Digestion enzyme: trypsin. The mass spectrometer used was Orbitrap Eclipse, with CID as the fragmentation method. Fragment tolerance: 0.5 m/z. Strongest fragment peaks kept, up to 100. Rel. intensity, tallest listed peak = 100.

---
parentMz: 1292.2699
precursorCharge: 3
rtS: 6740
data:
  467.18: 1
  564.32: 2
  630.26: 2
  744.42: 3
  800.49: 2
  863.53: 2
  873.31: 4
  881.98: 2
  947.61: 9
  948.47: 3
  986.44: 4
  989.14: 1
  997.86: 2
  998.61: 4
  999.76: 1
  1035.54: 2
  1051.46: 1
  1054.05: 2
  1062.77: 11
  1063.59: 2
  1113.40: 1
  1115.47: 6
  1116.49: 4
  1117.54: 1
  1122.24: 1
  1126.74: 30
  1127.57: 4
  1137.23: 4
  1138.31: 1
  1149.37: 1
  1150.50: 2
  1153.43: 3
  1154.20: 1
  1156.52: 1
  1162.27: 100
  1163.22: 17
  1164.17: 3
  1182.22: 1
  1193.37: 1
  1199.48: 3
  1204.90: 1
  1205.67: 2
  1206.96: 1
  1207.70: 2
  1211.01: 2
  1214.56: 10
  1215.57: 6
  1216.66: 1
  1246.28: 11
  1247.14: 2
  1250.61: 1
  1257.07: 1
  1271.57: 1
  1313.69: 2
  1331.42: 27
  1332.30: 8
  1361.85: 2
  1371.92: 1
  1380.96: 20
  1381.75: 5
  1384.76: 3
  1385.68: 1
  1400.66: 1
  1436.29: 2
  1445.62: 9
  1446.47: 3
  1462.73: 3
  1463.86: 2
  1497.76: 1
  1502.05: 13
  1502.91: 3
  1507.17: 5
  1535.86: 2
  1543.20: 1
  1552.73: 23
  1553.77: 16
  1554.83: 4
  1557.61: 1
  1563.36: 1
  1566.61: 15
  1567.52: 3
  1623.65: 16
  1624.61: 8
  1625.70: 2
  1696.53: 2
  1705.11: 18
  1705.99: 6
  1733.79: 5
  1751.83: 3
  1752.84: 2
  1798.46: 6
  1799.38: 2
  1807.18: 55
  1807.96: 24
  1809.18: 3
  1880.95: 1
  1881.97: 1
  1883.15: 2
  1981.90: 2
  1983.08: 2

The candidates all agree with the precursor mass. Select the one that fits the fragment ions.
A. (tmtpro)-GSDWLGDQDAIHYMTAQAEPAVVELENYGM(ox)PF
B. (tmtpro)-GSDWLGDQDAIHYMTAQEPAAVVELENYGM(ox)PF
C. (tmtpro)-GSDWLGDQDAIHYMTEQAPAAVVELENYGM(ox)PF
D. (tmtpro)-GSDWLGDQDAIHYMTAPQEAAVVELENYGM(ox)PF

Answer: C

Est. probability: 95%
Next best: (tmtpro)-GSDWLGDQDAIHYMTEQAPAAVVELENYGMP(ox)F	5%
What each peak is, taking the likeliest candidate: 564.32 b3 | 744.42 y6 | 863.53 b5 | 873.31 y7 | 881.98 b13^2 | 947.61 b14^2 | 986.44 y8 | 1062.77 b16^2 | 1115.47 y9 | 1116.49 y9 iso1 | 1126.74 b17^2 | 1162.27 b18^2 | 1214.56 y10 | 1215.57 y10 iso1 | 1246.28 b20^2 | 1313.69 y11 | 1331.42 b22^2 | 1380.96 b23^2 | 1384.76 y12 | 1385.68 y12 iso1 | 1445.62 b24^2 or b11-NH3 | 1462.73 b11 | 1463.86 b11 iso1 | 1502.05 b25^2 | 1507.17 y27^2 | 1552.73 y14 | 1553.77 y14 iso1 | 1566.61 b26^2 | 1623.65 y15 or b27^2 | 1705.11 b28^2 or y30-H2O^2 | 1751.83 y16 | 1752.84 y16 iso1 | 1807.18 b30^2 | 1981.90 y18 | 1983.08 y18 iso1